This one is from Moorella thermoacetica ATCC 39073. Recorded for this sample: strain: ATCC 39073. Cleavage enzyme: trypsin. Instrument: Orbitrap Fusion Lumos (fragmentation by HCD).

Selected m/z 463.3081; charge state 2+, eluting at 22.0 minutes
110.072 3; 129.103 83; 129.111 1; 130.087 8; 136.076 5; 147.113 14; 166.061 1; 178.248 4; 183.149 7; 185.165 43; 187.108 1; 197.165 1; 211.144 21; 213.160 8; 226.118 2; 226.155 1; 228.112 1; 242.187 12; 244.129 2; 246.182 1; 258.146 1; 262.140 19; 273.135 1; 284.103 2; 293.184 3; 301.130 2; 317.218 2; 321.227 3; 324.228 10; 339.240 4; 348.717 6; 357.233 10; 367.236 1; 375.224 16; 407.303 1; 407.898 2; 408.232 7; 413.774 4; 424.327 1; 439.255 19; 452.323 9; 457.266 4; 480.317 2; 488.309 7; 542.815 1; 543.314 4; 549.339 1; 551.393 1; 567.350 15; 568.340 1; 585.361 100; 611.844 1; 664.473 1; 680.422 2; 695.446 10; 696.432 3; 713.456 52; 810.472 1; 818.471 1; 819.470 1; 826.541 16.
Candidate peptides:
#1 VLKPLIDK (99%)
Modified residues: none
Formula: C44H80N10O11
Precursor mass error: +0.9 ppm
Explained intensity: 87%
Species: Moorella thermoacetica
Measured neutral mass: 924.602 Da
Peptide ends: one end was not made by the enzyme
Order not fixed by the main ion series: none
Peak assignments:
- 129.10: y1-H2O
- 130.09: y1-NH3
- 147.11: y1
- 185.17: a2
- 211.14: b4-NH3++
- 213.16: b2
- 226.16: int. KP
- 242.19: int. LK
- 244.13: y2-H2O
- 262.14: y2
- 293.18: y5++
- 324.23: b3-NH3
- 339.24: int. LKP
- 348.72: y6-NH3++
- 357.23: y6++
- 375.22: y3
- 413.77: y7++
- 439.26: int. PLID
- 452.32: int. LKPL
- 488.31: y4
- 551.39: b5
- 567.35: y5-H2O
- 568.34: y5-NH3
- 585.36: y5
- 664.47: b6
- 695.45: y6-H2O
- 696.43: y6-NH3
- 713.46: y6
- 826.54: y7